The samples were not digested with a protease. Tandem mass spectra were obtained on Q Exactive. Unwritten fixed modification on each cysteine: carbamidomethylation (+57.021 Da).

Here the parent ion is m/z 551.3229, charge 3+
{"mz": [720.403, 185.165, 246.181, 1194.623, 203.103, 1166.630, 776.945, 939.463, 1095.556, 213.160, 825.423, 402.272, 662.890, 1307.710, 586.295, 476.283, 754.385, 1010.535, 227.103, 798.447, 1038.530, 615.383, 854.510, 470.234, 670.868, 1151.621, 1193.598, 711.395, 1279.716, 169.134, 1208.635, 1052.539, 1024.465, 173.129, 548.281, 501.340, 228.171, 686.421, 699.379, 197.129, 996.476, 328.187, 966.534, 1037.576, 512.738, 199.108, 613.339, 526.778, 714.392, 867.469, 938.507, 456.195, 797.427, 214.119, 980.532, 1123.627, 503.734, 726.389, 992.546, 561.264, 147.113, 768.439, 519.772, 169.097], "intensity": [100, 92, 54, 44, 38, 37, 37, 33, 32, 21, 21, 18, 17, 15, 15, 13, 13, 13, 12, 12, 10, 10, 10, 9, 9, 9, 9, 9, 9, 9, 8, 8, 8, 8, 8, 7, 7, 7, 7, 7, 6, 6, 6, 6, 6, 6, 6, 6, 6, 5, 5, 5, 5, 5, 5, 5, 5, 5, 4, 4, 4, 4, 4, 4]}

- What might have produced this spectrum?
  VLDAVRGSPAANVGVKV - 99%

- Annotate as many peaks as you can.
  {"y2+": 246.181, "y3++": 173.129, "y4+": 402.272, "y5+": 501.340, "y6+": 615.383, "y7+": 686.421, "y9+": 854.510, "y14++": 662.890, "y15++": 720.403, "y16++": 776.945, "b2+": 213.160, "b3+": 328.187, "b8+": 798.447, "b10+": 966.534, "b11+": 1037.576, "b12+": 1151.621, "b14+": 1307.710, "y2-H2O+": 228.171, "y15-H2O++": 711.395, "y16-NH3++": 768.439, "a2+": 185.165, "a12+": 1123.627, "a14+": 1279.716, "internal PA": 169.097, "internal NV": 214.119}

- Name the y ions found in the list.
  y2, y3, y4, y5, y6, y7, y9, y14, y15 and y16.